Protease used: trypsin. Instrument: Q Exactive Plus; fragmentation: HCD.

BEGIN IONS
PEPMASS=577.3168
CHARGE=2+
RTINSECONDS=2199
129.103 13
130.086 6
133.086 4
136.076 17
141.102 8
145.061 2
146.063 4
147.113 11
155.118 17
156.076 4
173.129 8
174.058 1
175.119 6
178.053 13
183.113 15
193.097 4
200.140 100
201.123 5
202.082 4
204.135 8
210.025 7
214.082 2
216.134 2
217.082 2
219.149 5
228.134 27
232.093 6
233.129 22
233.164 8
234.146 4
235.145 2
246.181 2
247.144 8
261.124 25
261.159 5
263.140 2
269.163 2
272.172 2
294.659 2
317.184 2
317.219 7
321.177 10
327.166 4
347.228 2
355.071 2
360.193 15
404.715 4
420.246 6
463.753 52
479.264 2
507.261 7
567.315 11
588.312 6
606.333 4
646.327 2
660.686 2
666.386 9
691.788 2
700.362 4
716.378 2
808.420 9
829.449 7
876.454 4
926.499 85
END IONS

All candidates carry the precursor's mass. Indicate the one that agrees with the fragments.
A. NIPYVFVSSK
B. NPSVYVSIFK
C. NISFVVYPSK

A = NIPYVFVSSK. The b and y ions that match come to 10 for A, 1 for B and 5 for C.

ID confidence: almost certain, 99%
Peak identities:
| m/z | ion |
|---|---|
| 200.140 | a2 |
| 926.499 | y8 |
| 463.753 | y8^2 |
| 228.134 | b2 |
| 261.124 | int PY |
| 233.129 | int PY-CO |
| 136.076 | Imm-Y |
| 360.193 | int PYV |
| 129.103 | y1-H2O |
| 567.315 | y5 |
| 147.113 | y1 |
| 321.177 | y3 |
| 666.386 | y6 |
| 247.144 | int VF |
| 829.449 | y7 |
| 507.261 | int PYVF |
| 130.086 | y1-NH3 |
| 420.246 | y4 |
| 219.149 | int VF-CO |
| 606.333 | int PYVFV |
| 234.146 | y2 |
| 263.140 | int YV |
| 235.145 | int YV-CO |
| 716.378 | b6-H2O |
| 216.134 | y2-H2O |